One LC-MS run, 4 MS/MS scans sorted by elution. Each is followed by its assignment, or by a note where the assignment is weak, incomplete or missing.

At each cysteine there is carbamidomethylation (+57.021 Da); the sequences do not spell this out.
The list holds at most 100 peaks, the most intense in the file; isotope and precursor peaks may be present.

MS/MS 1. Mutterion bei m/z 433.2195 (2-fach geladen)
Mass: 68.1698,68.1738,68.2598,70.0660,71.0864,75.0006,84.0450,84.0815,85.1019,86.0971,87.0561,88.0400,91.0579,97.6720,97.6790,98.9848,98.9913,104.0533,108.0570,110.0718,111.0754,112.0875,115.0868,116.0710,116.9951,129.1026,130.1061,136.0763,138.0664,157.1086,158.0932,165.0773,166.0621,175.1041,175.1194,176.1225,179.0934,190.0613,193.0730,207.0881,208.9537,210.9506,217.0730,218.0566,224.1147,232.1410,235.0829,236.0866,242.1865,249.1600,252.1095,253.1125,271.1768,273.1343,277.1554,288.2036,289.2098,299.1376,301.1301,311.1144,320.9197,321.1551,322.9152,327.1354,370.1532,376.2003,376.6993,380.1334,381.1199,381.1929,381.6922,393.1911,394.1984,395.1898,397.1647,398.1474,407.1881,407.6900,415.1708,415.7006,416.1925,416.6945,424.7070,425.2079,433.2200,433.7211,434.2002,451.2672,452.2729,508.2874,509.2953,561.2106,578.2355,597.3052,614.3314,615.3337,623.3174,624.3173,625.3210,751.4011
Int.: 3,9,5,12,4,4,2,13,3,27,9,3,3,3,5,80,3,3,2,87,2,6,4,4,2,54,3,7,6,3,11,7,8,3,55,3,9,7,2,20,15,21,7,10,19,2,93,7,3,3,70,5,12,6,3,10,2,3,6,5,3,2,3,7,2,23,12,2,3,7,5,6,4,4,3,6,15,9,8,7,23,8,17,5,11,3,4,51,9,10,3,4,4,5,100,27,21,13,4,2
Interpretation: not identified

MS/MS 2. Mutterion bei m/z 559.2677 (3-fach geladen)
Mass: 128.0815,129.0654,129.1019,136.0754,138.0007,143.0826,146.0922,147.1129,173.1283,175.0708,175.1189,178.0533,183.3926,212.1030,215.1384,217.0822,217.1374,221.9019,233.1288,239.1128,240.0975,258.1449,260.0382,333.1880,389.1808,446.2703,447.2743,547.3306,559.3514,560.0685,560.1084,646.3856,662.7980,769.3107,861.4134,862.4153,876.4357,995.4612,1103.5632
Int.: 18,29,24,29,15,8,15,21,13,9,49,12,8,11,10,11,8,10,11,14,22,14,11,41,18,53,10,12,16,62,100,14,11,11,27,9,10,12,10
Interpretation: TDADHSAASSSSLLASR [0.90]
Precursor error: +0.2 ppm
Protein match: Unspecified product (LtaPh_3322300, A0A640KWM9)
Order not shown by the fragments: T1-D2, A3-A8, S12-L13, A15-S16
Peak annotations:
y_1 175.12
y_3 333.19
y_4 446.27
y_6 646.39
b_2 217.08
b_8 769.31
y_4 isotope 447.27

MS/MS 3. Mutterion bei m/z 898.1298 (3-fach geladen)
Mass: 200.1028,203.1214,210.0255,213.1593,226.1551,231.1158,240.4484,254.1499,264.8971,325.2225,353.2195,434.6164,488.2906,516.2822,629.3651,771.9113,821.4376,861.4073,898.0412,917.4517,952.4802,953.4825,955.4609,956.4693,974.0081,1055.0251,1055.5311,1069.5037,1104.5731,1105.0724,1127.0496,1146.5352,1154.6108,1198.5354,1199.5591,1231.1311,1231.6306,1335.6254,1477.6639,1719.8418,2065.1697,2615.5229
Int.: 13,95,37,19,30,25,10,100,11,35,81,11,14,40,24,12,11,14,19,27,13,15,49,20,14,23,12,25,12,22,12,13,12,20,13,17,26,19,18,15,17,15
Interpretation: unassigned

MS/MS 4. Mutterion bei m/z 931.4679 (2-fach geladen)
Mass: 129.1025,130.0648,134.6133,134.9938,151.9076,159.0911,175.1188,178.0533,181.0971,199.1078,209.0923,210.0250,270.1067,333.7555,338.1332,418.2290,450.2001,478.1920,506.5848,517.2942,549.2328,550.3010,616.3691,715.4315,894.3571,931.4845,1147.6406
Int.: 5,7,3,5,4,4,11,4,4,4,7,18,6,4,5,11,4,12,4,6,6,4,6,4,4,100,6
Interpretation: none found

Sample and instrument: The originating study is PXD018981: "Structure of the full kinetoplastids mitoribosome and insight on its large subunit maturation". Species in the dataset: Leishmania tarentolae and Trypanosoma cruzi cruzi. Enzyme used for proteolysis: trypsin. The mass spectrometer used was Q Exactive, with HCD as the fragmentation method.